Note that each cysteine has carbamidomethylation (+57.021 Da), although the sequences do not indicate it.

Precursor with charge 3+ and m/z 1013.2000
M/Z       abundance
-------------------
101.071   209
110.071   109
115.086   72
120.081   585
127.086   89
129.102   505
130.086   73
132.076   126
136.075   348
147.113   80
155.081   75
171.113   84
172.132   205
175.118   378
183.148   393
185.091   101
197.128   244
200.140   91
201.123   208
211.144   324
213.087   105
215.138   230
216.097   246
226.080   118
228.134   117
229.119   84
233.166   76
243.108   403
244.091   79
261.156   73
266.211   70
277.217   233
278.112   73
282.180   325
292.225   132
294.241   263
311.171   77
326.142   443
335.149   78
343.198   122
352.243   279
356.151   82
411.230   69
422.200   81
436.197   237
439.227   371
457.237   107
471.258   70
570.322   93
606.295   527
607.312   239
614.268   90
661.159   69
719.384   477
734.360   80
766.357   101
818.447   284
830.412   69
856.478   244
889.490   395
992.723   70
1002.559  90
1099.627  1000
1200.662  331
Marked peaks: y1+ 175.118; y2+ 335.149; y3+ 436.197; y5+ 606.295; y6+ 719.384; y7+ 818.447; y8+ 889.490; y10+ 1099.627; y11+ 1200.662; b2+ 243.108; b4+ 457.237; b5+ 570.322; b2-NH3+ 226.080; b3-H2O+ 326.142; b4-H2O+ 439.227; int AV 171.113; int PI-CO 183.148; int TL-H2O 197.128; int NL-CO 200.140; int IS 201.123; int PI 211.144; int TL 215.138; int SQ 216.097; int NL 228.134; int DI 229.119; int LF-CO 233.166; int LF 261.156; int YN 278.112; int PIA 282.180; int QTL 343.198; Q immonium 101.071; F immonium 120.081; Y immonium 136.075
Candidate sequences:
* NQTLLYNLFDISQSAQTPIAVIGLTCR with an M+1 precursor (85%)
Calculated mass: 3035.5750 Da | Matched intensity: 69% | Backbone bonds with an ion: 12 of 26 | From protein: Origin recognition complex subunit 4 (ORC4, O43929) | Location: 169-195 | Measured neutral mass: 3036.578 Da (M+1 peak) | Residues whose order the peaks leave open: N1-Q2, T3-L4, Y6-Q16, P18-I19, G23-L24

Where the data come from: The sample comes from Homo sapiens. Conditions of this sample: material: peripheral blood mononuclear cells; treatment: inflammatory stimulation plus dexamethasone; extract: nuclear proteins; method: Q Exactive LC-MS/MS. Proteins were cut into peptides with trypsin. How were the ions fragmented? By HCD.